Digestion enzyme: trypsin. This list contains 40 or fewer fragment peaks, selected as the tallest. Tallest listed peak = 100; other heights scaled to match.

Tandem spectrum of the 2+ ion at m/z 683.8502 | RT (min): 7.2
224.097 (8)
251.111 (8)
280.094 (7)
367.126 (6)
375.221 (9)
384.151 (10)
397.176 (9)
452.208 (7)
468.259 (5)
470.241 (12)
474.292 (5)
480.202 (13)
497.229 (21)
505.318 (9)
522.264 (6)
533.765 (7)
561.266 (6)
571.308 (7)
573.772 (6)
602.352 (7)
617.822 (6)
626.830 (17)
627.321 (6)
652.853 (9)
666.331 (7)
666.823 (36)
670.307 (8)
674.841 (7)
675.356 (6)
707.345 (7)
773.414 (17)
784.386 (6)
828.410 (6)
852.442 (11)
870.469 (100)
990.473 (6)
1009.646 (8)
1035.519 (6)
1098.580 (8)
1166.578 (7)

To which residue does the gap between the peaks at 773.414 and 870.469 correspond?
The gap is 97.055, which matches proline (P), residue mass 97.053.

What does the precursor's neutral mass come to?
Evaluating 2 × (m/z − 1.00728) gives 1365.686 Da.

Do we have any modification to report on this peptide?
No, there is none to report.

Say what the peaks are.
* 375.221 = y3 +EVK
* 474.292 = y4 +V
* 602.352 = y5 +Q
* 773.414 = y7 +NG
* 870.469 = y8 +P
* 1098.580 = y10 +DL
* 626.830 = y12^2 +PG
* 384.151 = b4
* 497.229 = b5 +L
* 617.822 = y12-18^2
* 251.111 = b3-18
* 367.126 = b4-17
* 480.202 = b5-17
* 674.841 = prec-18^2

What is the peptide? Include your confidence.
NPGDLPNGQVEVK, 99%

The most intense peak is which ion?
The signal at m/z 870.469 is annotated y8: the last 8 residues (PNGQVEVK), charge 1+.

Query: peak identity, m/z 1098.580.
What appears at m/z 1098.580 is y10, namely the last 10 residues (DLPNGQVEVK), charge 1+.